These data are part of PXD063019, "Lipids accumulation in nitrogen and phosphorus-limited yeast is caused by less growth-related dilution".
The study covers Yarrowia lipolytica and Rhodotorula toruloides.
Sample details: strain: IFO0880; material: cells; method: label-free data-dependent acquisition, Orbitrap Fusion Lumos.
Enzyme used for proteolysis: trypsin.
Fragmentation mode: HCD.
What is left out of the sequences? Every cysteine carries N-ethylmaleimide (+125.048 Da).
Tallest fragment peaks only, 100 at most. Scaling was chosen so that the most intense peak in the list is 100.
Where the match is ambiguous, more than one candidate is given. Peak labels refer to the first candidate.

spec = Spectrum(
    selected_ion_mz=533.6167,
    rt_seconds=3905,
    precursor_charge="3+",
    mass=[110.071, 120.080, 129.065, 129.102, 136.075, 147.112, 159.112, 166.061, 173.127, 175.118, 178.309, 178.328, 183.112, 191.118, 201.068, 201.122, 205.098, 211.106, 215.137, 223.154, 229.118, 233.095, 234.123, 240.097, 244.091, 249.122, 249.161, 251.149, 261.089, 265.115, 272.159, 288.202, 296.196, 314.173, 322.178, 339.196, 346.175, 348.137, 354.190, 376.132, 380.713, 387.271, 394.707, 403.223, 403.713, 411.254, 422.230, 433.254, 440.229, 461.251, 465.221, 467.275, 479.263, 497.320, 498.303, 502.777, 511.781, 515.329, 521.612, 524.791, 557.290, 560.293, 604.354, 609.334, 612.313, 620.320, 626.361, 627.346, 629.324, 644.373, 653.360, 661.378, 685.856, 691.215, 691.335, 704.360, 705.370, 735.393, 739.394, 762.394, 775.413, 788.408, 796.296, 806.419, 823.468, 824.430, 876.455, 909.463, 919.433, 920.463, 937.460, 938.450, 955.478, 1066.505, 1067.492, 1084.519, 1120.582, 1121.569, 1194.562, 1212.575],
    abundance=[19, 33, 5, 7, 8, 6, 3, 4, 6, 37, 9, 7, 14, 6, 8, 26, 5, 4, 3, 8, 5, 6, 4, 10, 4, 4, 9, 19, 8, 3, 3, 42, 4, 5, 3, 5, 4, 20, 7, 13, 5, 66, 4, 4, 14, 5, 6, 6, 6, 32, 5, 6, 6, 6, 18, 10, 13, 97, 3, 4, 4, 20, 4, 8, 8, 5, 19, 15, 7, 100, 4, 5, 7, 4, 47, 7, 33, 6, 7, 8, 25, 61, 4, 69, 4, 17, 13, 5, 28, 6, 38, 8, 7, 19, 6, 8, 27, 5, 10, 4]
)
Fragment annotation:
  175.118 y1
  288.202 y2
  387.271 y3
  515.329 y4
  644.373 y5
  775.413 y6
  876.455 y7
  1120.582 y9
  629.324 y10²⁺
  735.393 y12²⁺
  229.118 b2
  479.263 b4
  824.430 b7
  955.478 b8
  1084.519 b9
  1212.575 b10
  497.320 y4-H2O
  498.303 y4-NH3
  626.361 y5-H2O
  627.346 y5-NH3
  314.173 y5-NH3²⁺
  620.320 y10-H2O²⁺
  211.106 b2-H2O
  461.251 b4-H2O
  705.370 b6-H2O
  806.419 b7-H2O
  403.713 b7-H2O²⁺
  937.460 b8-H2O
  1066.505 b9-H2O
  1194.562 b10-H2O
  704.360 b12-NH3²⁺
  201.122 a2
  205.098 TM-CO internal
  223.154 IH-CO internal
  233.095 TM internal
  249.122 FT internal
  251.149 IH internal
  261.089 ME internal
  346.175 PFT internal
  110.071 imm. H
  120.080 imm. F
Sequence: EVIHPFTMEQVIR
Estimated confidence: high, 99%
Modifications: none
Monoisotopic mass: 1597.8286 Da
Share of listed intensity explained: 64%
Cleavages seen: 11 of 12
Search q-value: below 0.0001
Neutral mass: 1597.828 Da
Specificity: one end was not made by the enzyme